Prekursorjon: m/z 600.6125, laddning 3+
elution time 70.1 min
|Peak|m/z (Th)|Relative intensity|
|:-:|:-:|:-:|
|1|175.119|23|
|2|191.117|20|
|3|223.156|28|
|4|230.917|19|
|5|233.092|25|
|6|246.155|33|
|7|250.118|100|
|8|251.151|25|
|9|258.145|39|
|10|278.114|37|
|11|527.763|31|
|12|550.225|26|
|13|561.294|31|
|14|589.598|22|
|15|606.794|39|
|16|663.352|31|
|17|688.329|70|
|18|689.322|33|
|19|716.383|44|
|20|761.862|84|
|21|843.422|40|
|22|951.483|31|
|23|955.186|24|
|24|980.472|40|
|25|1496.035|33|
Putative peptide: NYFYGTHEQVGEVEK
Match confidence: 90%
Modifications: none
Precursor error: -0.3 ppm
Intensity explained: 46%
Cleavages seen: 5 of 14
Protein: UvrABC system protein A (uvrA, O66911)
Protein positions: 640-654
Taxon: Aquifex aeolicus
Order not fixed by the main ion series: N1-Y2, G5-T6, H7-V10, G11-K15
Assigned peaks: 561.294 y5 | 527.763 y9 2+ | 606.794 y11 2+ | 688.329 y12 2+ | 761.862 y13 2+ | 278.114 b2 | 258.145 y2-H2O | 250.118 a2

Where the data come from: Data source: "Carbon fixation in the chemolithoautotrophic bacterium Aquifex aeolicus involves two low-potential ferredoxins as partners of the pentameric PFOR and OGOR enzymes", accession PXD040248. The sample was prepared from Aquifex aeolicus. The enzyme used for digestion was trypsin. The mass spectrometer used was Q Exactive, with HCD as the fragmentation method.